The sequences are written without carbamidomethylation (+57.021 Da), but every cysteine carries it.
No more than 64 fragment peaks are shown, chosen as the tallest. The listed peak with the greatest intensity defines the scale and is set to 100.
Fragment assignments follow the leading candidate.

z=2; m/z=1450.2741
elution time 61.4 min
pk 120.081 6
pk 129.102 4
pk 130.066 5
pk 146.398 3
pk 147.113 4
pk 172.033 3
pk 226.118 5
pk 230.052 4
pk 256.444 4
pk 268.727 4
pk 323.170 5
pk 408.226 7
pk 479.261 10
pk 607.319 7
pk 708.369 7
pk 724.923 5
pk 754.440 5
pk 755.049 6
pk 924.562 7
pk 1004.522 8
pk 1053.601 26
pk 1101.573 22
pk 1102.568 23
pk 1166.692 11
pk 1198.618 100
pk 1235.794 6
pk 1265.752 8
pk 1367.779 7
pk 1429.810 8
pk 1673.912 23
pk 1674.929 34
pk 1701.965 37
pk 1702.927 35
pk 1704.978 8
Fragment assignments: 120.08 immonium F, 129.10 y(1)-H2O, 147.11 y(1), 226.12 int PQ, 323.17 int PPQ, 408.23 y(4), 479.26 y(5), 607.32 y(6), 708.37 y(7), 924.56 b(9), 1004.52 y(10), 1053.60 b(10), 1101.57 y(11), 1102.57 y(11) M+1, 1166.69 b(11), 1198.62 y(12), 1265.75 b(12), 1701.97 b(15)
Top hit: VISIANRVAEIVYSWPPPQATQAGGFK - probable, 90%
Mods: none; Molecular formula: C134H207N35O37; Calculated monoisotopic mass: 2898.5392 Da; Mass error: -1.9 ppm; Precursor neutral mass: 2898.534 Da

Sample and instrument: The specimen is from Homo sapiens. Digestion was done with trypsin. How were the ions fragmented? By HCD.